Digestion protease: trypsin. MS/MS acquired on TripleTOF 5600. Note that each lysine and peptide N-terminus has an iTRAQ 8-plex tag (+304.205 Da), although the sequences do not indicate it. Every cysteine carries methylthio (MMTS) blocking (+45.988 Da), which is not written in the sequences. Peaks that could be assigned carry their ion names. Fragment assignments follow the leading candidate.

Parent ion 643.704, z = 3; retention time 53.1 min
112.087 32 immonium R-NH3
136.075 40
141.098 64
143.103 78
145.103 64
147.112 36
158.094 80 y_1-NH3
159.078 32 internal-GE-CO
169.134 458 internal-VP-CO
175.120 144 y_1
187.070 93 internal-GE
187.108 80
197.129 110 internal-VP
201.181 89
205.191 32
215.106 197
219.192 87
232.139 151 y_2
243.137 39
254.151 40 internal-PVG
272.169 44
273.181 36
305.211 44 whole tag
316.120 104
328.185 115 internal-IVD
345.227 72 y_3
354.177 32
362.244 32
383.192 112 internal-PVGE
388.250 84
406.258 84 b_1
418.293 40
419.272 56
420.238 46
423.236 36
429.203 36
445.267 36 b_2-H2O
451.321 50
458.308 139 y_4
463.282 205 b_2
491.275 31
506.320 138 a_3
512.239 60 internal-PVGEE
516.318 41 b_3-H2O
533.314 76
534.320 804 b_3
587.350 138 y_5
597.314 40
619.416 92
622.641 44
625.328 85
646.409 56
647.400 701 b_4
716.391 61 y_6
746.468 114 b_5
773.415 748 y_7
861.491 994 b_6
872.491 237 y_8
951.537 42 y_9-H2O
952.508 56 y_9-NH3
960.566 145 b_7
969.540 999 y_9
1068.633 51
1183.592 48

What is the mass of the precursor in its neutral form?
M = (m/z − 1.00728) × 3 = 1928.090 Da.

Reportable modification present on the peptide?
No modifications to list.

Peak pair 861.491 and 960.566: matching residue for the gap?
With a residue mass of 99.068, valine (V) matches the gap of 99.075.

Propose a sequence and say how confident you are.
TGAIVDVPVGEELLGR (99%)